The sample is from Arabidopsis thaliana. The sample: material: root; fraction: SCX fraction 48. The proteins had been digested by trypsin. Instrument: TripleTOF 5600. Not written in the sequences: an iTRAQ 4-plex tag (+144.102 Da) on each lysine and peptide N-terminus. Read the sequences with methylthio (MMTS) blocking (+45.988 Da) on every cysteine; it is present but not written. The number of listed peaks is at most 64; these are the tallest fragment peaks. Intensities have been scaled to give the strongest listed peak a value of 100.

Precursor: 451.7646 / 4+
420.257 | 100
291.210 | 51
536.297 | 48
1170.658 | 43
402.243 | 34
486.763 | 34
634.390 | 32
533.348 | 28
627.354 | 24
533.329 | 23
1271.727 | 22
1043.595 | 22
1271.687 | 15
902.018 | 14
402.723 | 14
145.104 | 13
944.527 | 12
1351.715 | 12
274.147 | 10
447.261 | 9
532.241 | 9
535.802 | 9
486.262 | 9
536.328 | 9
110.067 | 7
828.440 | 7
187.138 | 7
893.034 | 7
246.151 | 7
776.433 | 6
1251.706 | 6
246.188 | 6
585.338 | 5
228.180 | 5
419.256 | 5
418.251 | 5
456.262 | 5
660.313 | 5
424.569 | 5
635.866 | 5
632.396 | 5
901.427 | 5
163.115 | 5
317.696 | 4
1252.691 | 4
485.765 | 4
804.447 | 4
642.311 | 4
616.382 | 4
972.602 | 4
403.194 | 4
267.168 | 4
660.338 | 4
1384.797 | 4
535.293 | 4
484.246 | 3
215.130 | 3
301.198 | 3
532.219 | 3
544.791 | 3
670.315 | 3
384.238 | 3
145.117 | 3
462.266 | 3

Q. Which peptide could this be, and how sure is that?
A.
#1 EEEKPAVVTIEK [0.99]

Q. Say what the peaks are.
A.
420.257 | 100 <y2>
291.210 | 51 <y1>
536.297 | 48 <b7 2+>
1170.658 | 43 <b8>
402.243 | 34 <y2-H2O>
486.763 | 34 <b6 2+>
634.390 | 32 <y4>
533.348 | 28 <y3>
627.354 | 24 <b9-H2O 2+>
533.329 | 23 <none>
1271.727 | 22 <b9>
1043.595 | 22 <none>
1271.687 | 15 <none>
902.018 | 14 <none>
402.723 | 14 <b4 2+>
145.104 | 13 <none>
944.527 | 12 <none>
1351.715 | 12 <none>
274.147 | 10 <b1>
447.261 | 9 <precursor-H2O 4+>
532.241 | 9 <b3>
535.802 | 9 <none>
486.262 | 9 <none>
536.328 | 9 <none>
110.067 | 7 <none>
828.440 | 7 <none>
187.138 | 7 <none>
893.034 | 7 <none>
246.151 | 7 <none>
776.433 | 6 <a4>
1251.706 | 6 <none>
246.188 | 6 <none>
585.338 | 5 <none>
228.180 | 5 <none>
419.256 | 5 <none>
418.251 | 5 <none>
456.262 | 5 <none>
660.313 | 5 <none>
424.569 | 5 <none>
635.866 | 5 <none>
632.396 | 5 <none>
901.427 | 5 <none>
163.115 | 5 <none>
317.696 | 4 <y4 2+>
1252.691 | 4 <none>
485.765 | 4 <none>
804.447 | 4 <b4>
642.311 | 4 <none>
616.382 | 4 <y4-H2O>
972.602 | 4 <none>
403.194 | 4 <b2>
267.168 | 4 <none>
660.338 | 4 <none>
1384.797 | 4 <b10>
535.293 | 4 <none>
484.246 | 3 <none>
215.130 | 3 <none>
301.198 | 3 <none>
532.219 | 3 <none>
544.791 | 3 <none>
670.315 | 3 <none>
384.238 | 3 <none>
145.117 | 3 <none>
462.266 | 3 <none>